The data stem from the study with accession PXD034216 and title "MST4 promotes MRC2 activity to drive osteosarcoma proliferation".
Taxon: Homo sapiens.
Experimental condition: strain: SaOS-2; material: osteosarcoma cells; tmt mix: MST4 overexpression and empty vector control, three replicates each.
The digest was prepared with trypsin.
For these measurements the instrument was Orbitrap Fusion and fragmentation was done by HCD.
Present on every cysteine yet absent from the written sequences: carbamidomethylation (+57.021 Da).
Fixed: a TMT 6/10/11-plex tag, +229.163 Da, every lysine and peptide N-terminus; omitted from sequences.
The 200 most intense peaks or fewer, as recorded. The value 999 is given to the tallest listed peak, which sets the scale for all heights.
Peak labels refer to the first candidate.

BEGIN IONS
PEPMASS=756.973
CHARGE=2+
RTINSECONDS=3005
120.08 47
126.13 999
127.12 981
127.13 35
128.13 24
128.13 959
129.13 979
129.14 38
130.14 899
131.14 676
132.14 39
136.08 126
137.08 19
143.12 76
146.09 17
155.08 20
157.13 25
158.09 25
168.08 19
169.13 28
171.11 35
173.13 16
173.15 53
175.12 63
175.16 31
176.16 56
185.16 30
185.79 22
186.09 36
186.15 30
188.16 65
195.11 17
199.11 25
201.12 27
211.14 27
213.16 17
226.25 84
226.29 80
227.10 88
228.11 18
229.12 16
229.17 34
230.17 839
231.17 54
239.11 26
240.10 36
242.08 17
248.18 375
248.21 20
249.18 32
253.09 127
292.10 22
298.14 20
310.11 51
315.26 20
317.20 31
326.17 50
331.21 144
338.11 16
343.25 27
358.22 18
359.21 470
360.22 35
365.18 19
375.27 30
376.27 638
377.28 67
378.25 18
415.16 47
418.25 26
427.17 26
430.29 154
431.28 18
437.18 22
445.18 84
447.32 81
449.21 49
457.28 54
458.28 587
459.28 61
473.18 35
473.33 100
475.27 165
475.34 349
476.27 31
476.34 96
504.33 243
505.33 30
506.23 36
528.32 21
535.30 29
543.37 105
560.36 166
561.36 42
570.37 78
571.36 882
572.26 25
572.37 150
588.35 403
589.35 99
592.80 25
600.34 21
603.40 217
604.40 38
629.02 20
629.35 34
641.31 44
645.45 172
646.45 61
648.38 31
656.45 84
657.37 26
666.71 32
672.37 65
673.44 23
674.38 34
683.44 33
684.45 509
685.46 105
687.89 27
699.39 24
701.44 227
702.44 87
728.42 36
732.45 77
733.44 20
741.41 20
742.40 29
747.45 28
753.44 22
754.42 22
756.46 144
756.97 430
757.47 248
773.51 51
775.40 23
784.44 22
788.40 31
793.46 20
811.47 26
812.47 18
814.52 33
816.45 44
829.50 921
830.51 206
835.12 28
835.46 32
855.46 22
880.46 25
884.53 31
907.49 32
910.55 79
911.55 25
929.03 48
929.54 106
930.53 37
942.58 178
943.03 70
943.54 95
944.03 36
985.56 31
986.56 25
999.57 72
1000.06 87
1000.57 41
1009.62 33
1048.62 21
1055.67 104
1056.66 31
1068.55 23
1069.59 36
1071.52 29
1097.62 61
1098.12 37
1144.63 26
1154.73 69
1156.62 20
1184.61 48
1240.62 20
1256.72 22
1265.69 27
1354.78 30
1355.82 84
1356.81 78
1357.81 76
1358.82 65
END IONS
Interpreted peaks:
* 126.13 = tag reporter
* 127.12 = tag reporter
* 127.13 = tag reporter
* 128.13 = tag reporter
* 128.13 = tag reporter
* 129.13 = tag reporter
* 129.14 = tag reporter
* 130.14 = tag reporter
* 131.14 = tag reporter
* 132.14 = tag reporter iso1
* 185.16 = internal-VL-28
* 199.11 = internal-PE-28
* 211.14 = internal-LP
* 213.16 = internal-VL
* 227.10 = internal-PE
* 230.17 = intact tag
* 231.17 = intact tag iso1
* 326.17 = internal-PEV
* 331.21 = a1
* 359.21 = b1
* 360.22 = b1 iso1
* 376.27 = y1
* 377.28 = y1 iso1
* 430.29 = a2
* 447.32 = y2
* 458.28 = b2
* 459.28 = b2 iso1
* 504.33 = y3
* 543.37 = a3
* 571.36 = b3
* 572.37 = b3 iso1
* 603.40 = y4
* 604.40 = y4 iso1
* 656.45 = a4
* 684.45 = b4
* 685.46 = b4 iso1
* 732.45 = y5
* 756.97 = precursor^2+
* 757.47 = precursor^2+ iso1
* 829.50 = y6
* 910.55 = b6
* 911.55 = b6 iso1
* 942.58 = y7
* 1009.62 = b7
* 1048.62 = b8-18
* 1055.67 = y8
* 1154.73 = y9
Rank 1: EVLLPEVGAK
Estimated probability: 99%
Mods: only the fixed ones
Elemental formula: C64[13C]8H123N13[15N]2O19
Explained intensity: 65%
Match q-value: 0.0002
Measured neutral mass: 1511.931 Da